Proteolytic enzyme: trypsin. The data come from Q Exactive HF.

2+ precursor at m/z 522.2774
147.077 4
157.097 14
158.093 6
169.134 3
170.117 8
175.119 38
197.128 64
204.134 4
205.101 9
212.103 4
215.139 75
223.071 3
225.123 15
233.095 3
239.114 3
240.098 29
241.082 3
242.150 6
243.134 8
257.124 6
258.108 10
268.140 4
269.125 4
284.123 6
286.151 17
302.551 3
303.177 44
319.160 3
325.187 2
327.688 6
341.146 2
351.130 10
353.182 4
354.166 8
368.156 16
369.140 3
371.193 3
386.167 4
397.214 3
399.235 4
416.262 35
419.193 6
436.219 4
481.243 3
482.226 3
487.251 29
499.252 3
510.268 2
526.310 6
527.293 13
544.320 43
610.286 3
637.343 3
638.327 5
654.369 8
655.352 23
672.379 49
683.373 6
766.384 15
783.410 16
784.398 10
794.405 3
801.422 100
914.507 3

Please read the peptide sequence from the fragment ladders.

Precursor at m/z 522.2774 and 2+, hence neutral mass 1042.540 Da.

Reading from the C-terminal end, the y series starts at water plus a proton (19.018):
y1 175.119: +156.101 = R
y2 303.177: +128.058 = Q
y3 416.262: +113.085 = L/I
y4 544.320: +128.058 = Q
y5 672.379: +128.059 = Q
y6 801.422: +129.043 = E
y7 914.507: +113.085 = L/I
The whole peptide (MH+) lies 129.04 above the last y ion, matching E

For the matched peptide, EIEQQIQR, the calculated mass is 1042.541 Da. Note that the steps do not separate L from I.

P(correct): 99%
Annotation: 175.119 y1+, 303.177 y2+, 416.262 y3+, 544.320 y4+, 672.379 y5+, 801.422 y6+, 914.507 y7+, 243.134 b2+, 158.093 y1-NH3+, 286.151 y2-NH3+, 399.235 y3-NH3+, 526.310 y4-H2O+, 527.293 y4-NH3+, 655.352 y5-NH3+, 783.410 y6-H2O+, 784.398 y6-NH3+, 225.123 b2-H2O+, 354.166 b3-H2O+, 482.226 b4-H2O+, 610.286 b5-H2O+, 215.139 a2+, 240.098 internal-EQ-H2O, 242.150 internal-QI, 257.124 internal-QQ, 258.108 internal-EQ, 353.182 internal-IEQ-H2O, 368.156 internal-EQQ-H2O, 371.193 internal-IEQ, 386.167 internal-EQQ, 499.252 internal-IEQQ